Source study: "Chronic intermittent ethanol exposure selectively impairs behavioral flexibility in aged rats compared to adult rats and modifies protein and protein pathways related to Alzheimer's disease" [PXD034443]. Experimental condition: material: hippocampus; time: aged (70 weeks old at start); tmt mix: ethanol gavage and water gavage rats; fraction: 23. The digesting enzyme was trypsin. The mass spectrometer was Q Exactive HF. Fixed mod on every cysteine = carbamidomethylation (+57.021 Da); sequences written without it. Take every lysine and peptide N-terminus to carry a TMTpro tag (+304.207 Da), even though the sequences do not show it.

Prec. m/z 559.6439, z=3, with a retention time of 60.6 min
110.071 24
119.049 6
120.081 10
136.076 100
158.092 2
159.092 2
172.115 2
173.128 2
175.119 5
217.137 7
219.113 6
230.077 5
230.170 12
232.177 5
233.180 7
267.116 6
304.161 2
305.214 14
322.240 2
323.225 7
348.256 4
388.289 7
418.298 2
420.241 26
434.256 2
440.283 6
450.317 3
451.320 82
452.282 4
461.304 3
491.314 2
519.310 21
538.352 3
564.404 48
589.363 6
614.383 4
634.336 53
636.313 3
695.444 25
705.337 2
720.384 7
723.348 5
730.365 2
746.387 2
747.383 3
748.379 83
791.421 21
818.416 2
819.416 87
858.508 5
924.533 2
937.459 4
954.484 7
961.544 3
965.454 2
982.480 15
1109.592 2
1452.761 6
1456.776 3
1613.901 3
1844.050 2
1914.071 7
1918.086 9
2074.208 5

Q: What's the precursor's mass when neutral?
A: That works out to 1675.910 Da: (m/z − 1.00728) × 3.

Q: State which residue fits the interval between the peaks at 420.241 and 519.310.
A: The gap equals 99.069 and corresponds to valine (V), which has a residue mass of 99.068.

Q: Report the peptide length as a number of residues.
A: Length: 9 residues.

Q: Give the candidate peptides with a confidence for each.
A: DVDNAYMIK (confidence 99%)

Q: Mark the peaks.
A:
y1	451.320
y2	564.404
y3	695.444
y4	858.508
b1	420.241
b2	519.310
b3	634.336
b4	748.379
b5	819.416
b6	982.480
b4-H2O	730.365
b6-NH3	965.454
a2	491.314
a4	720.384
a5	791.421
a6	954.484
DN internal	230.077
Imm-Y	136.076
intact tag	305.214

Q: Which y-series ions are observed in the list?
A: y1, y2, y3 and y4.

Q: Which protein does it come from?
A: Keratin, type II cytoskeletal 2 epidermal (KRT2, P35908, Homo sapiens), residues 288 to 296.